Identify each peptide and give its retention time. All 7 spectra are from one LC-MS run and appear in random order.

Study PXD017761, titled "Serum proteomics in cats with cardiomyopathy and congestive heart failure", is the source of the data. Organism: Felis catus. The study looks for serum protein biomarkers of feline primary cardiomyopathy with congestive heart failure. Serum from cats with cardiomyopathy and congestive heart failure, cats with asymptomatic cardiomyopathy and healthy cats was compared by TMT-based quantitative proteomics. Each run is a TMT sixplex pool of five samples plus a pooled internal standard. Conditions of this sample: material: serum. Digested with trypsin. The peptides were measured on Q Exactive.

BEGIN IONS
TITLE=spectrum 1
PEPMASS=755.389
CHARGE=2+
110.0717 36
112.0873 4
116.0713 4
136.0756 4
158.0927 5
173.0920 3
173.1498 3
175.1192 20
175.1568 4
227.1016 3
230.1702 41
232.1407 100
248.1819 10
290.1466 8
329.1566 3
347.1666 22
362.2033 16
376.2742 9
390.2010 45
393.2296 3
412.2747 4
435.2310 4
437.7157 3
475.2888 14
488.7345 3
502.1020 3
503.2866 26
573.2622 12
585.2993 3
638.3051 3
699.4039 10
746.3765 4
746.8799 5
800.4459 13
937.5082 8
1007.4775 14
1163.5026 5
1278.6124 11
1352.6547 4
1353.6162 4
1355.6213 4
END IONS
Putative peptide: [+229.1629]-C[+57.0215]LPVTHPEN[+0.9840]GR, very strong
Interpreted peaks:
ion	m/z
imm(H)	110.07
imm(R-17)	112.09
y1-17	158.09
y1	175.12
PE internal	227.10
intact tag	230.17
y2	232.14
y3-18	329.16
y3	347.17
a1	362.20
b1	390.20
PVTH internal	435.23
a2	475.29
b2	503.29
y5	573.26
b4	699.40
precursor-18^2	746.38
precursor-17^2	746.88
b5	800.45
b6	937.51
y9	1007.48
b9	1278.61
tR = 50.6 min

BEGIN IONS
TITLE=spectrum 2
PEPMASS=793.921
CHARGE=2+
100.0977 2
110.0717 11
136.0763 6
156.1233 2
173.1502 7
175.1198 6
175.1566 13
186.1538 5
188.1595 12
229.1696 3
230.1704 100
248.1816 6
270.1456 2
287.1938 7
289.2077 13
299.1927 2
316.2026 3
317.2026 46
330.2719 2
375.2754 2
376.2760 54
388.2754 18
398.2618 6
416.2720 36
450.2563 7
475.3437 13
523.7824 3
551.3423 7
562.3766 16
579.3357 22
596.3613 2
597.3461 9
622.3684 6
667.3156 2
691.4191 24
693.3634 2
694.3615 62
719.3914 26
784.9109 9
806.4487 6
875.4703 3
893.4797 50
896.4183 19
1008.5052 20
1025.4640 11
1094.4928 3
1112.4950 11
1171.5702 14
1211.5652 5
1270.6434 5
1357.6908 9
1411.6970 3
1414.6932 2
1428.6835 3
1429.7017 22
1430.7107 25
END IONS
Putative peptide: [+229.1629]-SVYN[+0.9840]SDESVK[+229.1629], very strong
Interpreted peaks:
ion	m/z
imm(Y)	136.08
intact tag	230.17
a1	289.21
b1	317.20
y1	376.28
a2	388.28
b2-18	398.26
b2	416.27
y2	475.34
a3	551.34
y3	562.38
b3	579.34
y4	691.42
b4	694.36
precursor-18^2	784.91
y5	806.45
y6-18	875.47
y6	893.48
b6	896.42
y7	1008.51
b7	1025.46
b8-18	1094.49
b8	1112.50
y8	1171.57
b9	1211.57
y9	1270.64
tR = 58.6 min

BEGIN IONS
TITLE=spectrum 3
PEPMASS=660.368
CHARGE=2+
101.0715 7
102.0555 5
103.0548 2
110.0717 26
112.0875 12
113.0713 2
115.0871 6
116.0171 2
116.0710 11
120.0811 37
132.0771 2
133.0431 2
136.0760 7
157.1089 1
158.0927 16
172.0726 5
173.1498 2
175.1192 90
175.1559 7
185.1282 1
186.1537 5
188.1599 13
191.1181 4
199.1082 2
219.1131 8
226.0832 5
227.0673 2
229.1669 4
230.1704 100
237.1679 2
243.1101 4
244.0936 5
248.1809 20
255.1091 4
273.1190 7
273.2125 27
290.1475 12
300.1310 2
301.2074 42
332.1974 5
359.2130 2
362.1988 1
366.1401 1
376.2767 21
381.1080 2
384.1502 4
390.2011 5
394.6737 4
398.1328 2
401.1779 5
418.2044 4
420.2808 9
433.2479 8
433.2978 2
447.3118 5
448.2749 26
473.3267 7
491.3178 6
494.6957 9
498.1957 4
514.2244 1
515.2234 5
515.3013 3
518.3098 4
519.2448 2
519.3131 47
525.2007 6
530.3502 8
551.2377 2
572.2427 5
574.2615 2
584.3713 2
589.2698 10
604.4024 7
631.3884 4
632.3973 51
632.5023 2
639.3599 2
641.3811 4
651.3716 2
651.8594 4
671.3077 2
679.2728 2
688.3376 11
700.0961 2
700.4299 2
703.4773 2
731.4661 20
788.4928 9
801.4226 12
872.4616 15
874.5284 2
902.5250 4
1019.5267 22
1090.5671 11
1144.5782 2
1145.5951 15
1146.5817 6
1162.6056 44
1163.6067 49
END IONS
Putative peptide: [+229.1629]-AFALVGNQDR, very strong
Interpreted peaks:
ion	m/z
imm(Q)	101.07
imm(R-17)	112.09
imm(F)	120.08
y1-18	157.11
y1-17	158.09
GN internal	172.07
y1	175.12
AL internal	185.13
FA-28 internal	191.12
FA internal	219.11
intact tag	230.17
NQ internal	243.11
QD internal	244.09
y2-17	273.12
a1	273.21
y2	290.15
GNQ internal	300.13
b1	301.21
FAL internal	332.20
y3-17	401.18
y3	418.20
a2	420.28
b2	448.27
a3	491.32
y4-17	515.22
b3	519.31
y5-17	572.24
y5	589.27
a4	604.40
b4	632.40
precursor-17^2	651.86
y6-17	671.31
y6	688.34
b5	731.47
b6	788.49
y7	801.42
y8	872.46
b7	902.53
y9	1019.53
tR = 69.2 min

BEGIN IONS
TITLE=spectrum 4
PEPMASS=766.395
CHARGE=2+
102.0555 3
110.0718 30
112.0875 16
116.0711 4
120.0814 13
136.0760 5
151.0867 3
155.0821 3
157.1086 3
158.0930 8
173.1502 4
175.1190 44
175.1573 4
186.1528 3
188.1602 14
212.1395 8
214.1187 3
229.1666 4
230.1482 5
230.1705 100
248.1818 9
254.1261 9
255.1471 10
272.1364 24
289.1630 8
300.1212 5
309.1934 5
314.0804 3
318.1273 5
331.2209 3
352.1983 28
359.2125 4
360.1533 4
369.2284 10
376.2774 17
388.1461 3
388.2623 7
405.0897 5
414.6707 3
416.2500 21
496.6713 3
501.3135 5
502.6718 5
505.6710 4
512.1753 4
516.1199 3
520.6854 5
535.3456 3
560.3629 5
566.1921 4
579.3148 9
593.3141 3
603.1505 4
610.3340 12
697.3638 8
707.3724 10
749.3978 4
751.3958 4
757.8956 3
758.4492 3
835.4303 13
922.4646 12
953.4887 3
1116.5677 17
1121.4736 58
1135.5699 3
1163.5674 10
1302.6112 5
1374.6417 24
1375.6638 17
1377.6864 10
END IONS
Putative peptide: [+229.1629]-WYQQSPGSPPR, very strong
Interpreted peaks:
ion	m/z
imm(R-17)	112.09
imm(Y)	136.08
y1-18	157.11
y1-17	158.09
y1	175.12
intact tag	230.17
y2-17	255.15
y3-17	352.20
y3	369.23
b1	416.25
b2	579.31
y6	610.33
y7	697.36
b3	707.37
b4	835.43
b5	922.46
y9	953.49
a8	1135.57
b8	1163.57
tR = 61.0 min

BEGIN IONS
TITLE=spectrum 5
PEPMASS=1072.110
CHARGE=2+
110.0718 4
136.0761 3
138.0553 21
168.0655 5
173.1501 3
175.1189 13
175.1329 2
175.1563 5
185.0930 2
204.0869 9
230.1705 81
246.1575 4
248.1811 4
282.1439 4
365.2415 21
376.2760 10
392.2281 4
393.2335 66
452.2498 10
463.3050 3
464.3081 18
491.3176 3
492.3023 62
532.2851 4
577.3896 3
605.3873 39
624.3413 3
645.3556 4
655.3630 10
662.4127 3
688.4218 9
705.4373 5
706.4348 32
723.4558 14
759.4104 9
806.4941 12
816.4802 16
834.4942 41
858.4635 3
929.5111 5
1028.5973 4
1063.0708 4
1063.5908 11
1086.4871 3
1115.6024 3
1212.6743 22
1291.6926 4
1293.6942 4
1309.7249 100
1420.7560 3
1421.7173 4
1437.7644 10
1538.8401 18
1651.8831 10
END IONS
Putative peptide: [+229.1629]-YVLTQPPSVAVNLGQTAR, very strong
Interpreted peaks:
ion	m/z
imm(Y)	136.08
y1	175.12
PS internal	185.09
intact tag	230.17
y2	246.16
PPS internal	282.14
a1	365.24
b1	393.23
PPSVA internal	452.25
a2	464.31
b2	492.30
y5	532.29
a3	577.39
b3	605.39
y13^2	655.36
b4-18	688.42
b4	706.43
y7	759.41
a5	806.49
b5-18	816.48
b5	834.49
y9	929.51
b7	1028.60
precursor-17^2	1063.59
y11	1115.60
y12	1212.67
y13-18	1291.69
y13	1309.72
y14-17	1420.76
y14	1437.76
y15	1538.84
tR = 81.8 min

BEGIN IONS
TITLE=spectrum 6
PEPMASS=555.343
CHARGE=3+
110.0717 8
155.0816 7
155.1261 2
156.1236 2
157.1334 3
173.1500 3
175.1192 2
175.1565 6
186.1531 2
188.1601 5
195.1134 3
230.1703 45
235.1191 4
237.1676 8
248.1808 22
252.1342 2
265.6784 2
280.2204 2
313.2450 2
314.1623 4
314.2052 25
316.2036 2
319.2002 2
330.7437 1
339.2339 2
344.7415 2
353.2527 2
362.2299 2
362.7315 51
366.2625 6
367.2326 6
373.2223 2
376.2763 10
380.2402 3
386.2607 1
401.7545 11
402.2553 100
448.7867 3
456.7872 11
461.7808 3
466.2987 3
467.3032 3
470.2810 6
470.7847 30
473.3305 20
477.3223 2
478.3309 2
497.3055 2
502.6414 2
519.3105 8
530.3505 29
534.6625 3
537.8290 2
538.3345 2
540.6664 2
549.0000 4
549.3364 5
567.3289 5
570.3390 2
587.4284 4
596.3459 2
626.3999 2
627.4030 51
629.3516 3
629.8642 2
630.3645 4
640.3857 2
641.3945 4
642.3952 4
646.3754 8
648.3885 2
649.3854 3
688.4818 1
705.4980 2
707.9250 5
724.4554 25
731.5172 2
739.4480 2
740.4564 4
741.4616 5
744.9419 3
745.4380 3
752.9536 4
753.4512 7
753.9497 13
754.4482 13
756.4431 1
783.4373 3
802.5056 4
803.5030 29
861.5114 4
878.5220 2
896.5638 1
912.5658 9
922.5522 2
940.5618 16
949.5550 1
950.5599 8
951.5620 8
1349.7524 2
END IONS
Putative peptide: [+229.1629]-K[+229.1629]TDHPPGPK[+229.1629], very strong
Interpreted peaks:
ion	m/z
imm(H)	110.07
PG internal	155.08
PP internal	195.11
intact tag	230.17
HP internal	235.12
y2^2	237.17
PPG internal	252.13
y3^2	265.68
y4^2	314.21
b2^2	344.74
y5^2	362.73
y1	376.28
b3^2	402.26
b4-18^2	461.78
b4^2	470.78
y2	473.33
b5^2	519.31
y3	530.35
precursor-18^3	549.34
b1	587.43
b7^2	596.35
y4	627.40
b2	688.48
y5	724.46
b3	803.50
y6	861.51
a4	912.57
b4-18	922.55
b4	940.56
tR = 43.6 min

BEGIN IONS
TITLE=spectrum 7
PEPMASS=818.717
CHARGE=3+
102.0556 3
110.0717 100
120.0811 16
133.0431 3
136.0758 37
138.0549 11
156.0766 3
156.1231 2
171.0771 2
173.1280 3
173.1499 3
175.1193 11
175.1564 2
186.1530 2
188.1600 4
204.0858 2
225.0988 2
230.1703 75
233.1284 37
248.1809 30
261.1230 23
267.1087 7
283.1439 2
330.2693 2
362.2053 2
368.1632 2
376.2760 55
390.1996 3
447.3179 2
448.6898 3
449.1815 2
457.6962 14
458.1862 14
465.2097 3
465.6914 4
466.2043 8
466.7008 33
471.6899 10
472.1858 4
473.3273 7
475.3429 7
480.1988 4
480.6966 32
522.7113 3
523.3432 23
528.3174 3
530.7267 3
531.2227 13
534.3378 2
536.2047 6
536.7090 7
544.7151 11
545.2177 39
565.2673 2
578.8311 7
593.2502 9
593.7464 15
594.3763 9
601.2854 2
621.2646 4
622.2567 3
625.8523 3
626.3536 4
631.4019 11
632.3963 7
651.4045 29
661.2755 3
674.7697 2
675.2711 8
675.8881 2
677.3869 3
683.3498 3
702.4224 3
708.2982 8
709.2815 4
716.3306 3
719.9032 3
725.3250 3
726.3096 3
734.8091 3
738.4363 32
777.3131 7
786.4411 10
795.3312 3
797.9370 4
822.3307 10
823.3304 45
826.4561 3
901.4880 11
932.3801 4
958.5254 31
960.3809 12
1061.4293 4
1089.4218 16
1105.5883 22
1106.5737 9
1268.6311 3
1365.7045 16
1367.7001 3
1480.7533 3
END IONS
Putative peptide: [+229.1629]-C[+57.0215]AC[+57.0215]SN[+0.9840]HEPYFGYSGAFK[+229.1629], very strong
Interpreted peaks:
ion	m/z
imm(E)	102.06
imm(H)	110.07
imm(F)	120.08
imm(C(cam))	133.04
imm(Y)	136.08
intact tag	230.17
PY-28 internal	233.13
PY internal	261.12
HE internal	267.11
a1	362.21
y1	376.28
b1	390.20
PYFG internal	465.21
b6-18^2	471.69
b6-17^2	472.19
b6^2	480.70
y2	523.34
YFGY internal	531.22
b7-18^2	536.20
b7-17^2	536.71
b7^2	545.22
b8^2	593.75
y3	594.38
b3	621.26
y4	651.40
b9^2	675.27
y10^2	683.35
b4	708.30
y5	738.44
b11^2	777.31
a5	795.33
b5	823.33
y6	901.49
y7	958.53
b6	960.38
a7	1061.43
b7	1089.42
y8	1105.59
y9	1268.63
y10	1365.70
tR = 73.0 min